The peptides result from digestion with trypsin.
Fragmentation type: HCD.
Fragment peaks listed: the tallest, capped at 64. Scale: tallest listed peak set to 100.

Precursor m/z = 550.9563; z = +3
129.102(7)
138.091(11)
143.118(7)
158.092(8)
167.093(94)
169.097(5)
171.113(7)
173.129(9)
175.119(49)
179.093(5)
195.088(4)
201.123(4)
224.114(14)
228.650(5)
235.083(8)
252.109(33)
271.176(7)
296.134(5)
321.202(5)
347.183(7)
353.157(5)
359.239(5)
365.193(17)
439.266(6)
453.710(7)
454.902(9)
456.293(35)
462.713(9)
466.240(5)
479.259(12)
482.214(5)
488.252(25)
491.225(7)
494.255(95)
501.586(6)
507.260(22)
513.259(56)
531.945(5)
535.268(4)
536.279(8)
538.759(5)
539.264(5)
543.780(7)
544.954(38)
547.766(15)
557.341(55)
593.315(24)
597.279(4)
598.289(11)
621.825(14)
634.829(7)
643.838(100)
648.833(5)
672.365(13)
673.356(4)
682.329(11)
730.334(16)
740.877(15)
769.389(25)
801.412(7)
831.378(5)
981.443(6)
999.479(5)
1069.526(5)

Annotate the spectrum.
y1 +R = 175.119, y3 +AI = 359.239, y4 +P = 456.293, y4²⁺ = 228.650, y5 +T = 557.341, y6 +D = 672.365, y7 +E = 801.412, y8²⁺ +R = 479.259, y9²⁺ +E = 543.780, y10²⁺ +V = 593.315, y11²⁺ +T = 643.838, y12²⁺ +H(cam) = 740.877, y12³⁺ = 494.255, y13²⁺ +G = 769.389, y13³⁺ = 513.259, b2 +IG = 171.113, b3 +H(cam) = 365.193, b4 +T = 466.240, b9²⁺ = 547.766, b10²⁺ +T = 598.289, b12²⁺ +PA = 682.329, y1-NH3 = 158.092, y2-NH3 = 271.176, y4-NH3 = 439.266, y9-NH3 = 1069.526, y9-NH3²⁺ = 535.268, y11-H2O²⁺ = 634.829, b3-H2O = 347.183, b9-H2O²⁺ = 538.759, a2 = 143.118, precursor-H2O³⁺ = 544.954, int. PA = 169.097, int. TV-CO = 173.129, int. TV = 201.123, int. GH(cam)-CO = 224.114, int. GH(cam) = 252.109, int. H(cam)T = 296.134, int. GH(cam)T = 353.157, b9-H2O²⁺+i = 539.264

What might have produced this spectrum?
IGH(cam)TVEREDTPAIR
P(correct): 85%
Runners-up: (cam)-IGHTVEREDTPAIR (prob. 5%)